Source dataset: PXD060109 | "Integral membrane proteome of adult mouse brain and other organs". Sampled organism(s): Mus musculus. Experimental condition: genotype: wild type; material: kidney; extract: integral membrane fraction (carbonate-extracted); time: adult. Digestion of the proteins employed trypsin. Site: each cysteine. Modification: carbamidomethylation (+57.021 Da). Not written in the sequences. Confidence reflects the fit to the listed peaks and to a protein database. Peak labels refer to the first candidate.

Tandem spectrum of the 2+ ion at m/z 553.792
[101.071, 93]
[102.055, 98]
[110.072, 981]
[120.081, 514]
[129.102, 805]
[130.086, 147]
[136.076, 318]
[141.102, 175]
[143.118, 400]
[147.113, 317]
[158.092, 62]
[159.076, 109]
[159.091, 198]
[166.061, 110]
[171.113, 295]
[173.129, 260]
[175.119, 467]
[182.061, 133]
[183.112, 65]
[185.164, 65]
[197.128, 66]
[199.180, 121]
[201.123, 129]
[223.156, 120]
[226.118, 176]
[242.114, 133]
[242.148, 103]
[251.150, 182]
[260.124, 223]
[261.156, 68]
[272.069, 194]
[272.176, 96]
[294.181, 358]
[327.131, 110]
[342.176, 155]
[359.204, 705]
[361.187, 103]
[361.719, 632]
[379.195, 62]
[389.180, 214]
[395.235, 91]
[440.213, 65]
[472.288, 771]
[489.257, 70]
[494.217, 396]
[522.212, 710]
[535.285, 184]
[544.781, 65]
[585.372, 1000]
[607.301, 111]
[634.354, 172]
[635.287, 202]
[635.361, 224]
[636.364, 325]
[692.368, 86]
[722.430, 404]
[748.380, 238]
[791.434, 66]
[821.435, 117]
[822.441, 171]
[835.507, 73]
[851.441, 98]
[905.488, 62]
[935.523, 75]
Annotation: [(110.072, "immonium H"), (158.092, "y1-NH3"), (175.119, "y1"), (223.156, "int. LH-CO"), (251.150, "int. LH"), (272.069, "b2"), (342.176, "y3-NH3"), (359.204, "y3"), (361.719, "y6++"), (472.288, "y4"), (494.217, "a4"), (522.212, "b4"), (544.781, "prec-H2O++"), (585.372, "y5"), (722.430, "y6"), (748.380, "b6"), (835.507, "y7")]
Peptide candidates:
1) CQ(-17.03)LHLLPSR (fairly high)
Cleavages seen: 6 of 8
From protein: Guanine nucleotide-exchange factor SEC12 (Preb, Q9WUQ2)
Position in protein: 378-386